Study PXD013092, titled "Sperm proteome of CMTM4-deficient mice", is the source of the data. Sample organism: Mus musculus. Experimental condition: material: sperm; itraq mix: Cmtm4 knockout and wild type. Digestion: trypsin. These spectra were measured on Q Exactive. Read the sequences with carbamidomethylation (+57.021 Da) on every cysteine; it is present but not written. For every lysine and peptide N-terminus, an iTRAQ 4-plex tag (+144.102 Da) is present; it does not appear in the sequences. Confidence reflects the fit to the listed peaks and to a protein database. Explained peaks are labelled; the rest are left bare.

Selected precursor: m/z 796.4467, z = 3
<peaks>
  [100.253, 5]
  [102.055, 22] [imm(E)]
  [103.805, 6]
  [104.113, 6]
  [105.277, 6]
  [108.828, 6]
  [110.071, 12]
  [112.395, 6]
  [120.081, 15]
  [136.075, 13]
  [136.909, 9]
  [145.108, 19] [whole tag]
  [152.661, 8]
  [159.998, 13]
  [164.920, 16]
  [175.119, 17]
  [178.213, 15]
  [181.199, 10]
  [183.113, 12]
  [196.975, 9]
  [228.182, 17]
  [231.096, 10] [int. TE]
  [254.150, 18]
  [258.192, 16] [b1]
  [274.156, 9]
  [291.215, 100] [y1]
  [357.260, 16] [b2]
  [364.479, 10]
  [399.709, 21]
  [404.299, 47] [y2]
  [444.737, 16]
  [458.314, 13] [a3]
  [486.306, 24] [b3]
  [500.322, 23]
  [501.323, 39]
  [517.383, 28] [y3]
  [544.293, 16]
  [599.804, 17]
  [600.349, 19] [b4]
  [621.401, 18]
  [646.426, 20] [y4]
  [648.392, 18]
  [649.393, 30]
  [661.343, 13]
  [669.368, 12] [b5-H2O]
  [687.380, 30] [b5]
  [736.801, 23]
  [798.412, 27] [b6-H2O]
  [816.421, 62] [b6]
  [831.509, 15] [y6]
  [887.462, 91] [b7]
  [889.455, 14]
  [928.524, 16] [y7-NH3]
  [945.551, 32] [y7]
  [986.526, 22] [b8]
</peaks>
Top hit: IVENSEAVTEILNNAELLK
Estimated confidence: near certain, 99%
Chemical formula: C99[13C]6H179N25[15N]2O35
Calculated mass: 2386.3199 Da
Precursor error: -0.7 ppm
Intensity explained: 57%
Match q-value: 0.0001
Protein's organism: Mus musculus
Measured neutral mass: 2386.318 Da
Residues whose order the peaks leave open: T9-L12, N14-A15